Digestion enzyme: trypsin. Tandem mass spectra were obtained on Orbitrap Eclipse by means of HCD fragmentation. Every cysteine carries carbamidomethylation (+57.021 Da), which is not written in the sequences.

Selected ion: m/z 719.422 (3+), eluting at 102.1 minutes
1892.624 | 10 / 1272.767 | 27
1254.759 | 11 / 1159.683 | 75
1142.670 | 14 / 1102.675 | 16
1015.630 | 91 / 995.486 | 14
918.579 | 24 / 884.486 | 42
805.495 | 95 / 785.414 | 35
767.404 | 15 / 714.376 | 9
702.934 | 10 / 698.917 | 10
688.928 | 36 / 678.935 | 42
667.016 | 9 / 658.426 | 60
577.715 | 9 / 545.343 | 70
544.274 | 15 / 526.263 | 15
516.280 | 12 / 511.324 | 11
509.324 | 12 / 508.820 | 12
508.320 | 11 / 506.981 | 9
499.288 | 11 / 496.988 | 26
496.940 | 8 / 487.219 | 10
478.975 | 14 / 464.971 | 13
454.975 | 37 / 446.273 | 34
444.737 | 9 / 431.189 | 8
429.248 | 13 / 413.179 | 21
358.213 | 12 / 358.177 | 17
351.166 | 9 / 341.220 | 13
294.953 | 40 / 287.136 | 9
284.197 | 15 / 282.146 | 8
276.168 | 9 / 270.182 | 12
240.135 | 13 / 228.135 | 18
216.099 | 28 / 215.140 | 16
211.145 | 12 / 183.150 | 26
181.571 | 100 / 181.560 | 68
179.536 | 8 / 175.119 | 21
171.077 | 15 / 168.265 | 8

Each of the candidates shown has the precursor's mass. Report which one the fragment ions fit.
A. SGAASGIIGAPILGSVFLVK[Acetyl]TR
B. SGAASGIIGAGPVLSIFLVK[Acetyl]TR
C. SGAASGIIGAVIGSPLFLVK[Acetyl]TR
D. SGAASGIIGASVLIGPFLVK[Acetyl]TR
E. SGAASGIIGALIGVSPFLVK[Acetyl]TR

C (SGAASGIIGAVIGSPLFLVK[Acetyl]TR).

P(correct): 0.99
Fragment assignments:
ion	m/z
y6	805.495
y8	1015.630
y10	1159.683
y4	545.343
y5	658.426
b11	884.486
b10	785.414
y3	446.273
b3	216.099
y11	1272.767
internal-PL-CO	183.150
y7	918.579
b6-H2O	413.179
y1	175.119
internal-GAV	228.135
internal-GII	284.197
b7-H2O	526.263
b10-H2O	767.404
b7	544.274
y3-NH3	429.248
internal-GIIG	341.220
internal-PLF	358.213
y8^2 13C2	509.324
internal-PL	211.145
y8^2 13C	508.820
internal-VK[Acetyl]	270.182
a7	516.280
y8^2	508.320
y11-H2O	1254.759
b9	714.376
b4	287.136
y2	276.168
b6	431.189